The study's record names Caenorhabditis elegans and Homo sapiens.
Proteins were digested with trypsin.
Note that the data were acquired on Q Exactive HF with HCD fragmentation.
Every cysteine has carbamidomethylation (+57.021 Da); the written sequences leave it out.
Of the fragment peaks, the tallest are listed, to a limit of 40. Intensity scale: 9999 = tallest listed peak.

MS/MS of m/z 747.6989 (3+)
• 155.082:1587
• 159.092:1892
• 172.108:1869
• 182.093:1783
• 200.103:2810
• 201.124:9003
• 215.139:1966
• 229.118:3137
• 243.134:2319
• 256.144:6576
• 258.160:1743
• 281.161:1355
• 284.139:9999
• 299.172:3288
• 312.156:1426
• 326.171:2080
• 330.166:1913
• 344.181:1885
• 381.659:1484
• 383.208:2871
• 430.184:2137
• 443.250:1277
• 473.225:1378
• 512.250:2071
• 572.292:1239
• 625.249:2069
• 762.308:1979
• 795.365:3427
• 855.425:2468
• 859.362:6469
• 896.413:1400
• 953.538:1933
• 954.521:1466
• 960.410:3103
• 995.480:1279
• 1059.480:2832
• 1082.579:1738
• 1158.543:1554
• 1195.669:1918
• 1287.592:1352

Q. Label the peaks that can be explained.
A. [(159.092, "immonium W"), (201.124, "a_2"), (229.118, "b_2"), (312.156, "VET-H2O internal"), (326.171, "b_3"), (330.166, "VET internal"), (344.181, "ETL internal"), (381.659, "y_6^2"), (383.208, "PWV internal"), (430.184, "y_7^2"), (443.250, "VETL internal"), (473.225, "ETLE internal"), (512.250, "b_4"), (625.249, "y_5"), (762.308, "y_6"), (795.365, "y_7-CH4SO"), (859.362, "y_7"), (896.413, "y_8-CH4SO"), (960.410, "y_8"), (995.480, "y_9-CH4SO"), (1059.480, "y_9"), (1158.543, "y_10"), (1287.592, "y_11")]

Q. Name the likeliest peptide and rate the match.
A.
- DLPWVETLEVVTPHSEM[+15.9949]DK, probability 99%